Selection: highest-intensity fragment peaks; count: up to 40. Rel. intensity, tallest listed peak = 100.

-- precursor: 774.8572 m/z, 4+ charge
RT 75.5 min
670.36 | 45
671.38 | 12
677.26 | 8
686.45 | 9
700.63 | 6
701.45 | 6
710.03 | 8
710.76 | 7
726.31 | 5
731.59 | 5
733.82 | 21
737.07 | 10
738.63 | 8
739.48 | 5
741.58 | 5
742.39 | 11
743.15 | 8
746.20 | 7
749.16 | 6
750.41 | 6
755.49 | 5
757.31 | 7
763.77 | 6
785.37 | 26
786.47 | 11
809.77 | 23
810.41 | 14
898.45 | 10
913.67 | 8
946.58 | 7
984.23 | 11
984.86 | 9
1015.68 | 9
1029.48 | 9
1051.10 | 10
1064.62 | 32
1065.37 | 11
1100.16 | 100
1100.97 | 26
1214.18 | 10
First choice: VC[Carbamidomethyl]GHDTDIMNRDVVIVESSKVDGVS[Phospho]ER
Confidence: likely, 75%
Not ruled out: VC[Carbamidomethyl]GHDTDIMNRDVVIVESS[Phospho]KVDGVSER - long shot, 5%; VC[Carbamidomethyl]GHDTDIMNRDVVIVES[Phospho]SKVDGVSER - long shot, 5%
The doubt is over which residue is modified.
Organism: Mus musculus
Observed mass: 3095.400 Da
Fragment assignments (top candidate):
y(19)^2+ 1100.16
b(6) 670.36
b(19)^2+ 1064.62
b(7) 785.37
y(19)^3+ or y(13)-H2O^2+ 733.82
b(6) isotope 671.38
y(6) 742.39
b(7) isotope 786.47
y(19)-H3PO4^2+ 1051.10
b(8) 898.45
y(21)^2+ 1214.18
b(9) 1029.48
y(12)^2+ 686.45

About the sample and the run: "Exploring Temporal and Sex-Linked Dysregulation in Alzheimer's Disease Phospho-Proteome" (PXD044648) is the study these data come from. The sample is from Mus musculus. Enzyme: trypsin. Instrument = LTQ Orbitrap Elite; fragmentation = CID. Low-resolution MS/MS; allow 0.5 m/z on fragment masses.